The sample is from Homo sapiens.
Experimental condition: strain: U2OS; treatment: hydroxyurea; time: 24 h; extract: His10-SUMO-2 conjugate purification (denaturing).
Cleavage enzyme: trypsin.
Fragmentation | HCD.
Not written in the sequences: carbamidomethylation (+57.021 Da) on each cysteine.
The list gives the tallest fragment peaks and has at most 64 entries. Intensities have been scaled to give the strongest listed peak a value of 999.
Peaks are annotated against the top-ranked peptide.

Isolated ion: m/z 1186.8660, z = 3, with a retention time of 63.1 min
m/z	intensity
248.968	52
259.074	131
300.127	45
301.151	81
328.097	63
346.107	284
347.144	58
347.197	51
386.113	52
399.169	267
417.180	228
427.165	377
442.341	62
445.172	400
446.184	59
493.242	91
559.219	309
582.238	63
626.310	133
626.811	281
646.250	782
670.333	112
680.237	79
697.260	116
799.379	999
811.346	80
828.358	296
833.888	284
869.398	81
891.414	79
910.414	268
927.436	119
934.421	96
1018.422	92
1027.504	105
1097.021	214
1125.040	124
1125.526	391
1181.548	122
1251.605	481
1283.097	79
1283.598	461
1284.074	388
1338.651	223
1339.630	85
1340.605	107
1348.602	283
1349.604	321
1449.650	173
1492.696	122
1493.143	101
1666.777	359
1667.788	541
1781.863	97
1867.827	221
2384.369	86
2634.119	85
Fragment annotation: 347.197 (y3 +EAK); 799.379 (y7); 927.436 (y8 +Q); 1251.605 (y11 +PQV); 626.310 (y11²⁺); 1338.651 (y12 +S); 1666.777 (y15 +PCA); 833.888 (y15²⁺); 1867.827 (y17 +SN); 934.421 (y17²⁺); 1125.040 (y21²⁺); 1283.097 (y24²⁺ +GMQ); 1348.602 (y25²⁺ +M); 910.414 (y8-NH3); 259.074 (b2-NH3); 346.107 (b3-NH3); 445.172 (b4-NH3); 559.219 (b5-NH3); 646.250 (b6-NH3); 301.151 (internal-SVN); 582.238 (internal-PMHSE); 1667.788 (y15+i)
Top hit: QM[+15.9949]SVNSSIMGMQGPNLSNPCASPQVQPMHSEAK (fairly confident, 90%)
Molecular formula: C144H236N44O51S5; Theoretical neutral mass: 3557.5830 Da; Matched intensity: 54%; Bonds covered: 10 of 32